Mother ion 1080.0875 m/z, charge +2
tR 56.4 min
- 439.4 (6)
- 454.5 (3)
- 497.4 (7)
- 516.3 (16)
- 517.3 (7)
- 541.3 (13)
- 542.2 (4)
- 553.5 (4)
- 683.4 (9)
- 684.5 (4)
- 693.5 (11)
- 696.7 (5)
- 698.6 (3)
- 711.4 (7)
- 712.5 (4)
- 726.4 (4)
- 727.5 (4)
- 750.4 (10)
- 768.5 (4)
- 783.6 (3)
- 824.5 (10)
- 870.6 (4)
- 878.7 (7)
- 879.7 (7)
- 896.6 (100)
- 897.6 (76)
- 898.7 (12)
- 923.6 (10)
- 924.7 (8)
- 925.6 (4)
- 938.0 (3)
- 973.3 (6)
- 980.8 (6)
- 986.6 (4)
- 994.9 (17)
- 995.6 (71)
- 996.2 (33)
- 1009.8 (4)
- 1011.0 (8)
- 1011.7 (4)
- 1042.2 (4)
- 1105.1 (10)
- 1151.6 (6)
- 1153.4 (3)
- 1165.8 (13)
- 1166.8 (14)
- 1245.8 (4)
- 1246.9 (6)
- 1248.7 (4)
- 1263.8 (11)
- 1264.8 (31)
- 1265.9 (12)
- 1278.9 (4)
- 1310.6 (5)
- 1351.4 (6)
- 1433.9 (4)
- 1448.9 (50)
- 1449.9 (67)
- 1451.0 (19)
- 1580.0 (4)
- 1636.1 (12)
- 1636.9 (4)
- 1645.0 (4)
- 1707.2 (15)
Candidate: GLP[Oxidation]GLAGEP[Oxidation]GLVGLP[Oxidation]GPIGPAGSK (0.35)
Observed mass: 2158.160 Da
Annotation:
- 439.4 (6) unknown
- 454.5 (3) b5
- 497.4 (7) a6
- 516.3 (16) y6
- 517.3 (7) y6 iso1
- 541.3 (13) unknown
- 542.2 (4) unknown
- 553.5 (4) unknown
- 683.4 (9) a8
- 684.5 (4) unknown
- 693.5 (11) b8-H2O
- 696.7 (5) unknown
- 698.6 (3) unknown
- 711.4 (7) b8
- 712.5 (4) b8 iso1
- 726.4 (4) y8
- 727.5 (4) unknown
- 750.4 (10) unknown
- 768.5 (4) unknown
- 783.6 (3) y9
- 824.5 (10) b9
- 870.6 (4) unknown
- 878.7 (7) unknown
- 879.7 (7) unknown
- 896.6 (100) y10
- 897.6 (76) unknown
- 898.7 (12) unknown
- 923.6 (10) unknown
- 924.7 (8) unknown
- 925.6 (4) unknown
- 938.0 (3) unknown
- 973.3 (6) unknown
- 980.8 (6) unknown
- 986.6 (4) unknown
- 994.9 (17) unknown
- 995.6 (71) unknown
- 996.2 (33) unknown
- 1009.8 (4) unknown
- 1011.0 (8) unknown
- 1011.7 (4) unknown
- 1042.2 (4) unknown
- 1105.1 (10) unknown
- 1151.6 (6) unknown
- 1153.4 (3) unknown
- 1165.8 (13) y13
- 1166.8 (14) unknown
- 1245.8 (4) b14-H2O
- 1246.9 (6) unknown
- 1248.7 (4) unknown
- 1263.8 (11) b14
- 1264.8 (31) unknown
- 1265.9 (12) unknown
- 1278.9 (4) y14
- 1310.6 (5) unknown
- 1351.4 (6) unknown
- 1433.9 (4) b16
- 1448.9 (50) y16
- 1449.9 (67) unknown
- 1451.0 (19) unknown
- 1580.0 (4) unknown
- 1636.1 (12) unknown
- 1636.9 (4) unknown
- 1645.0 (4) unknown
- 1707.2 (15) unknown

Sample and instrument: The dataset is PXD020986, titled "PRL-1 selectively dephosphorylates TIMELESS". Species: Drosophila melanogaster. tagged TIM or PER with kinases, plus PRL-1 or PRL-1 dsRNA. Digestion enzyme: trypsin. Instrument: LTQ Orbitrap Elite; fragmentation: CID. Low-resolution MS/MS; allow 0.5 m/z on fragment masses.